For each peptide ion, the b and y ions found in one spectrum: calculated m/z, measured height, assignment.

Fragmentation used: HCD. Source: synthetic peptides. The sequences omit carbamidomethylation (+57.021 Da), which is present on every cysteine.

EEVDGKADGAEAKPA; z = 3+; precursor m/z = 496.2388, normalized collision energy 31
187.108 100 y2
258.145 1 y5^2+
259.092 19 b2
293.663 2 y6^2+
315.203 9 y3
386.240 12 y4
479.254 5 y10^2+
507.764 32 y11^2+
515.282 16 y5
565.278 60 y12^2+
614.812 22 y13^2+
679.333 2 y14^2+
758.368 7 y8
829.405 11 y9

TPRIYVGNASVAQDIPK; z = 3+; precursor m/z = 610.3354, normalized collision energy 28
147.113 9 y1
244.166 70 y2
300.671 1 y5^2+
316.182 4 b5^2+
336.190 3 y6^2+
355.209 2 b3
357.250 9 y3
365.716 3 b6^2+
385.724 8 y7^2+
394.227 3 b7^2+
429.240 5 y8^2+
451.248 25 b8^2+
464.759 6 y9^2+
468.293 5 b4
472.277 9 y4
486.767 34 b9^2+
521.780 22 y10^2+
530.283 10 b10^2+
579.817 2 b11^2+
600.335 23 y5
615.336 3 b12^2+
631.356 20 b5
671.372 100 y6
730.425 21 b6
736.878 5 b14^2+
737.899 1 y14^2+
770.441 40 y7
787.446 23 b7
793.420 2 b15^2+
857.473 48 y8
901.489 25 b8
928.510 10 y9
972.526 11 b9
1042.553 13 y10
1059.558 9 b10
1099.574 3 y11
1158.627 3 b11
1229.664 1 b12

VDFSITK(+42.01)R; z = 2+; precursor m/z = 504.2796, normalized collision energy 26
175.119 6 y1
215.103 56 b2
280.182 4 y4^2+
323.698 1 y5^2+
345.224 9 y2
362.171 12 b3
397.232 45 y6^2+
446.272 73 y3
449.203 8 b4
454.745 1 y7^2+
559.356 63 y4
562.287 1 b5
646.388 100 y5
793.457 84 y6
908.484 43 y7

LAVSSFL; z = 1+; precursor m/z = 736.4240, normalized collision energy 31
132.102 3 y1
185.128 100 b2
279.170 82 y2
284.197 51 b3
366.202 13 y3
371.229 19 b4
453.234 16 y4
458.261 9 b5
552.303 12 y5
605.329 6 b6

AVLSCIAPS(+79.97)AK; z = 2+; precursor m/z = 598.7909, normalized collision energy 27
147.113 13 y1
171.113 80 b2
218.150 5 y2
284.197 33 b3
371.229 14 b4
385.148 6 y3
413.680 12 y7^2+
457.196 5 y8^2+
482.201 53 y4
513.738 27 y9^2+
531.260 9 b5
553.238 48 y5
563.272 5 y10^2+
644.344 7 b6
666.322 32 y6
715.381 9 b7
826.353 32 y7
913.385 100 y8
1026.469 61 y9
1050.469 4 b10